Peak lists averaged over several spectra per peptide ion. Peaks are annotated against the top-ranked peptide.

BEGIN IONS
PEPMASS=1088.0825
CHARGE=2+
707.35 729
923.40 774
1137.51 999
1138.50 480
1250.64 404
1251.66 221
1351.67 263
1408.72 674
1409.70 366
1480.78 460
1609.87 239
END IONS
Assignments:
y7: 707.35
y9: 923.40
y11: 1137.51
y11 13C: 1138.50
y12: 1250.64
y12 13C: 1251.66
y13: 1351.67
y14: 1408.72
y14 13C: 1409.70
b16-NH3: 1609.87
First choice: IKPDLEAGTITITDTGIGMTK
Probability correct: 0.90
Modifications: none; Chemical formula: C94H163N23O33S; Explained intensity: 92%; Cleavages seen: 6 of 20; Order not fixed by the main ion series: I1-A7, T11-I12, T13-D14, T15-K21

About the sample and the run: This sample is of Zea mays origin. Dissociation method: HCD. Low-resolution MS/MS; allow 0.5 m/z on fragment masses.